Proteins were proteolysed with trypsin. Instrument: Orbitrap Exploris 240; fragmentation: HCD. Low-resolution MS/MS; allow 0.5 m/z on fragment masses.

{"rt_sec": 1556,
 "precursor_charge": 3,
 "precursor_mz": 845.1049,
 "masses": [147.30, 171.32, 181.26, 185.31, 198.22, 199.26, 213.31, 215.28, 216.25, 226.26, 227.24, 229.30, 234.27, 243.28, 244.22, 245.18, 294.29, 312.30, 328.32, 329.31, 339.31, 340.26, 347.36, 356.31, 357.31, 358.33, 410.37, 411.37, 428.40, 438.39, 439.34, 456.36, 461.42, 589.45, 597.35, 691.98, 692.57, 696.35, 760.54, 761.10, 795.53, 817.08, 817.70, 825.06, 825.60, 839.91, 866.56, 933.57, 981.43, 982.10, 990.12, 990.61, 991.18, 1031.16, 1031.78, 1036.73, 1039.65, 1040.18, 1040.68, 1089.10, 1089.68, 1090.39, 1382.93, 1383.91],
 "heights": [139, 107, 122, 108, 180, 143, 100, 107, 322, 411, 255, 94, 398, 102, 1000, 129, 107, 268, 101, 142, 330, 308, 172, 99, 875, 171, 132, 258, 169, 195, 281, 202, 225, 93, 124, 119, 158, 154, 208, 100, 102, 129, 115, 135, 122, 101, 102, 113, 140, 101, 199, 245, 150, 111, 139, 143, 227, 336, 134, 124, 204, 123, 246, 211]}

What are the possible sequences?
QDIVVNTDEHPRPQTTLQNLSK (firm)

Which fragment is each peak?
244.22 (b2); 357.31 (b3); 226.26 (b2-H2O); 234.27 (y2); 339.31 (b3-H2O); 216.25 (a2); 439.34 (b4-NH3); 1382.93 (y12); 1039.65 (y18++); 461.42 (y4); 1383.91 (y12 13C); 760.54 (y13++); 456.36 (b4); 990.12 (y17++); 438.39 (b4-H2O); 347.36 (y3); 358.33 (b3 13C); 428.40 (a4); 329.31 (a3 or y3-H2O); 147.30 (y1); 825.06 (y14++); 1089.10 (y19++); 691.98 (y12++ or b18+++); 589.45 (y5)

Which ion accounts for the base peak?
mz=244.22; ion=b2; description=the first 2 residues (QD), charge 1+